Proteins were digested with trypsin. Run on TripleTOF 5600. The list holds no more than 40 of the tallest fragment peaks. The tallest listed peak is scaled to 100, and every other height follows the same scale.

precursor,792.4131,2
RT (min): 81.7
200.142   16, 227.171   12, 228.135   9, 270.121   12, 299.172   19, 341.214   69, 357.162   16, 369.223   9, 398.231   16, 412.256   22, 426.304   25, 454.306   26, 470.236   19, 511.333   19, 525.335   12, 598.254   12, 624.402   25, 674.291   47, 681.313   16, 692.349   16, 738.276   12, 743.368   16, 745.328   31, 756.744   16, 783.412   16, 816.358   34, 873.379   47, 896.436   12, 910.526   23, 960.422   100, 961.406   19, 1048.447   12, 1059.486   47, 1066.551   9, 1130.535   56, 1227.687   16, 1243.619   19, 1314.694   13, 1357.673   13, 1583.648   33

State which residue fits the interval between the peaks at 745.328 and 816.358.
Peak-to-peak difference 71.030; matches alanine (A), residue mass 71.037.

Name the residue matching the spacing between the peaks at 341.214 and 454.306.
Spacing 113.092 -> leucine or isoleucine (L/I), residue mass 113.084.

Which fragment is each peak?
228.135: int(IN) | 270.121: y2 | 299.172: int(NIA) | 341.214: b3 | 412.256: int(INIA) | 426.304: a4 | 454.306: b4 | 470.236: y4 | 525.335: b5 | 624.402: b6 | 674.291: y6 | 745.328: y7 | 783.412: parent-H2O++ | 816.358: y8 | 873.379: y9 | 910.526: b10 | 960.422: y10 | 1059.486: y11 | 1130.535: y12 | 1227.687: b13 | 1243.619: y13 | 1314.694: b14 | 1357.673: y14

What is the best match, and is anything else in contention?
LINIAVSGAAGM[+15.9949]ISNH [0.99]

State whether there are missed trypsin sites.
None present.

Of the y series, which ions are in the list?
y2, y4, y6, y7, y8, y9, y10, y11, y12, y13 and y14.

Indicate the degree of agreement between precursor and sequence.
Error in ppm: -1.3 (calculated m/z 792.4141).

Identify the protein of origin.
Malate dehydrogenase [NADP], chloroplastic (At5g58330, Q8H1E2), residues 99 to 114 (other genes whose proteins hold it: 1).